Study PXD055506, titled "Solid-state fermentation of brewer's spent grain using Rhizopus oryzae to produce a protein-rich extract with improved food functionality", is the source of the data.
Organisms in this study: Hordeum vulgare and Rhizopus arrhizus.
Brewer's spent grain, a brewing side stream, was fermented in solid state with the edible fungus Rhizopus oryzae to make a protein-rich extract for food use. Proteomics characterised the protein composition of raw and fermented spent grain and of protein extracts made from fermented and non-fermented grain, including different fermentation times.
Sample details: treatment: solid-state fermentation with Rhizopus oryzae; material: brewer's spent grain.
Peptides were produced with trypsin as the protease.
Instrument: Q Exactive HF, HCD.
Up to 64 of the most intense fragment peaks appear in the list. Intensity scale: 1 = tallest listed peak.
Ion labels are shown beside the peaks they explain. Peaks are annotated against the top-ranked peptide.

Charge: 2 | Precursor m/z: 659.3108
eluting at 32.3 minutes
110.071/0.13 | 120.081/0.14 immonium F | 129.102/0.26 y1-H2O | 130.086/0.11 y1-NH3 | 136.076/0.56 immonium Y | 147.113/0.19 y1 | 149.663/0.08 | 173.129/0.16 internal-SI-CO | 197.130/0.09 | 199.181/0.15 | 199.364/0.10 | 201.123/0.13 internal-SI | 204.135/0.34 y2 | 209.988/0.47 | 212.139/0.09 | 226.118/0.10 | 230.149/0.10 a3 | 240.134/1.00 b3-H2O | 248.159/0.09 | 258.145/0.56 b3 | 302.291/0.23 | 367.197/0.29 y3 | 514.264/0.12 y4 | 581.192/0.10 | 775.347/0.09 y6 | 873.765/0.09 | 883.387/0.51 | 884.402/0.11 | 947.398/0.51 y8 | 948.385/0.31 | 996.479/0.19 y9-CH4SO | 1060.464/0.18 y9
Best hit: GSILGDM(+15.99)NFYGK
Reliability: 99%
Modified residues: oxidation on M7 | Share of listed intensity explained: 65% | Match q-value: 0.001 | Observed mass: 1316.607 Da | Stretches of unproven order: G1-I3, G5-D6, M7-N8